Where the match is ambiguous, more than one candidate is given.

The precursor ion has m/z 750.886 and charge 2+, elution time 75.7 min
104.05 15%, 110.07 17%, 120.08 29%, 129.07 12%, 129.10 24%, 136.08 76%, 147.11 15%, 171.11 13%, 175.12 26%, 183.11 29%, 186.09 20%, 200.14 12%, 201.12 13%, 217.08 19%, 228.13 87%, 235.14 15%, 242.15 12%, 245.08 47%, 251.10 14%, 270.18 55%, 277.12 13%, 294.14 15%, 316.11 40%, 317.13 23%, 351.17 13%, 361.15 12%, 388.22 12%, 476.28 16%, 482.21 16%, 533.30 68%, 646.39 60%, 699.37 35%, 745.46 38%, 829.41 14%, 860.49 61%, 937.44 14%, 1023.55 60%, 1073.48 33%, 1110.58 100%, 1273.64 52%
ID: GAVYSYDVIGSTLR, near certain, 99%
Modified residues: none
Monoisotopic mass: 1499.7620 Da
Matched intensity: 60%
Bonds covered: 10 of 13
Protein: Proteasome subunit beta (GL50803_0013127, A0A644F922)
Protein positions: 131-144
Organism: Giardia intestinalis
Precursor neutral mass: 1499.757 Da
Residues the ladder does not order: G1-A2, S11-L13
Assigned peaks:
129.07: b2+
136.08: imm(Y)
171.11: int AV
175.12: y1+
200.14: a3+
228.13: b3+
251.10: int YS
270.18: int VIG
476.28: y4+
533.30: y5+
646.39: y6+
745.46: y7+
860.49: y8+
1023.55: y9+
1110.58: y10+
1273.64: y11+

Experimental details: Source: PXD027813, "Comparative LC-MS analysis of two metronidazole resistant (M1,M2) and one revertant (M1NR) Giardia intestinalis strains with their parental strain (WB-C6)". This one is from Giardia lamblia ATCC 50803. Digestion: trypsin. Run on Q Exactive Plus, fragmented with HCD.